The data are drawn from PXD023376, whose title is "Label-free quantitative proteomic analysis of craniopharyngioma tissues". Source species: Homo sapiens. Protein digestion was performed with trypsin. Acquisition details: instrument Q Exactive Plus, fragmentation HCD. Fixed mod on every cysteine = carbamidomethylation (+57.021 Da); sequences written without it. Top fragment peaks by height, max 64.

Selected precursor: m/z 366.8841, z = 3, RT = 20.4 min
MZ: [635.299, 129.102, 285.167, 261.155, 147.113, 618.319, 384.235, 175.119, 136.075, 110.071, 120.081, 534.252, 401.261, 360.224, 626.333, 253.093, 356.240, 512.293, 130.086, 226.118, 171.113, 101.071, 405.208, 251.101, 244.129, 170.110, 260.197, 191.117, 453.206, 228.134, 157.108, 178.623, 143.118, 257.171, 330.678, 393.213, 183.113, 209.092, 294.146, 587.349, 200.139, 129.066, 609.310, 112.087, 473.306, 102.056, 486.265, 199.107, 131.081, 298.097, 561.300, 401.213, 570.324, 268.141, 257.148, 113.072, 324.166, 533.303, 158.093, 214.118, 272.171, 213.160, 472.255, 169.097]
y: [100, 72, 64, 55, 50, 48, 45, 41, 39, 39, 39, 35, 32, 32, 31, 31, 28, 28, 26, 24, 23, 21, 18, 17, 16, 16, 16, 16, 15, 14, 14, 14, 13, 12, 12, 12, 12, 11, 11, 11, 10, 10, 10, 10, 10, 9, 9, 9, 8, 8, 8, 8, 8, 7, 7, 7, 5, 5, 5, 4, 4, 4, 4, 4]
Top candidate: RQVQNLVNK
Probability correct: 0.99
PTMs: none | Elemental formula: C46H83N17O14 | Calculated monoisotopic mass: 1097.6305 Da | Intensity explained: 41% | Backbone bonds with an ion: 7 of 8 | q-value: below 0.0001 | From protein: Desmoplakin (DSP, P15924) | Species: Homo sapiens | Measured neutral mass: 1097.630 Da | Residues whose order the peaks leave open: R1-Q2
Fragment matches:
147.113,y1+ +K
261.155,y2+ +N
131.081,y2++
360.224,y3+ +V
473.306,y4+ +L
587.349,y5+ +N
285.167,b2+ +RQ
384.235,b3+ +V
512.293,b4+ +Q
626.333,b5+ +N
129.102,y1-H2O+
130.086,y1-NH3+
244.129,y2-NH3+
570.324,y5-NH3+
268.141,b2-NH3+
609.310,b5-NH3+
257.171,a2+
356.240,a3+
101.071,imm Q
112.087,imm R-NH3